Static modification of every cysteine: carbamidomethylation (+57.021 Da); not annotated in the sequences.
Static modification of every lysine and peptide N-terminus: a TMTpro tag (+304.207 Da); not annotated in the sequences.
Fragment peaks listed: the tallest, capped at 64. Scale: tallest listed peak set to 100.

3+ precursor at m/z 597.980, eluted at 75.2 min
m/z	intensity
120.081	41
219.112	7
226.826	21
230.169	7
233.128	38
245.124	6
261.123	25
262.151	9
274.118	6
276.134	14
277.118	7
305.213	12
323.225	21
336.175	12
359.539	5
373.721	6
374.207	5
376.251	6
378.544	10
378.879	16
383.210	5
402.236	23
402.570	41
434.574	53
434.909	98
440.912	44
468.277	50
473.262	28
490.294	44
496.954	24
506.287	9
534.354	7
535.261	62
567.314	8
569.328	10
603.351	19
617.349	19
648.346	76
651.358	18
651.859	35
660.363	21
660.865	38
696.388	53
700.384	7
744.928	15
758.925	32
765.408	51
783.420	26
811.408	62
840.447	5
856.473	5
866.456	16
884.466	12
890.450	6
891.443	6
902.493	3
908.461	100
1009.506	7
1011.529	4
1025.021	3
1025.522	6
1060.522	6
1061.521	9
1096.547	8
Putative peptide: YEVSTPYLSWSR (prob. 0.99)
Modifications: only the fixed ones
Explained intensity: 40%
Cleavages seen: 8 of 11
From protein: Uncharacterized protein (Bd3000, Q6MIZ4)
Protein's organism: Bdellovibrio bacteriovorus
Precursor neutral mass: 1790.918 Da
Order taken from the database: E2-V3, S9-W10, S11-R12
Assignments: y2-NH3 at 245.124, y2 at 262.151, cleaved tag at 305.213, PYL internal at 374.207, b1 at 468.277, y4 at 535.261, a2 at 569.328, y5 at 648.346, b3 at 696.388, b4-H2O at 765.408, b4 at 783.420, y6 at 811.408, a5 at 856.473, b5-H2O at 866.456, b5 at 884.466, y7-H2O at 890.450, y7-NH3 at 891.443, y7 at 908.461, y8 at 1009.506, y9 at 1096.547

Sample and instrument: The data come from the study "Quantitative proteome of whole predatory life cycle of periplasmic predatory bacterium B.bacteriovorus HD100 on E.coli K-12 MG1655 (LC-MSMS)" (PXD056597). Sample species: Bdellovibrio bacteriovorus HD100. Experimental condition: strain: HD100 and K-12 MG1655; material: cell pellet; genotype: wild type; medium: Ca/HEPES buffer. Proteolysis: trypsin. The data come from Orbitrap Fusion Lumos.